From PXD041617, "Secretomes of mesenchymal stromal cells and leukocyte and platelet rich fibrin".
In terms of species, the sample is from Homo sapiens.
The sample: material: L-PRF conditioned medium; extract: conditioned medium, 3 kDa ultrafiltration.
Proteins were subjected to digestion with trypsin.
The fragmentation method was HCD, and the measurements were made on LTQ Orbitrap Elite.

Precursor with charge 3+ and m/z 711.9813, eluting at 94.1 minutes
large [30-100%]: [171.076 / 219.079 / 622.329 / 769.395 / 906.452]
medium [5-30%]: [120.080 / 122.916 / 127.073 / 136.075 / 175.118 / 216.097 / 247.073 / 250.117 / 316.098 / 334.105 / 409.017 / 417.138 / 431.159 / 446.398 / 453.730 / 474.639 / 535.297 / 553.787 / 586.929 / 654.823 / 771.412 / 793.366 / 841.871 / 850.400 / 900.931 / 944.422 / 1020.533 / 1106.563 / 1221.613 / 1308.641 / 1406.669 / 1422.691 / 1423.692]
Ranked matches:
- DMSTNYNSDSLHFSNVFR, almost certain
PTMs: none | Theoretical neutral mass: 2132.9222 Da | Mass error: -0.0 ppm | Matched intensity: 75% | Bonds covered: 13 of 17 | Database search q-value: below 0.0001 | From protein: Apolipoprotein B-100 (APOB, P04114) | Location: 1880-1897 | Peptide ends: one end was not made by the enzyme | Stretches of unproven order: D1-M2, S10-L11, N15-F17
Ions assigned:
120.08	immonium F
136.08	immonium Y
175.12	y1
216.10	int(TN)
219.08	a2
247.07	b2
316.10	b3-H2O
334.11	b3
417.14	b4-H2O
453.73	y7++
535.30	y4
553.79	y9++
622.33	y5
654.82	y11++
769.40	y6
793.37	y13++
841.87	y14-NH3++
850.40	y14++
900.93	y15++
906.45	y7
944.42	y16++
1106.56	y9
1221.61	y10
1308.64	y11
1422.69	y12
1423.69	y12 isotope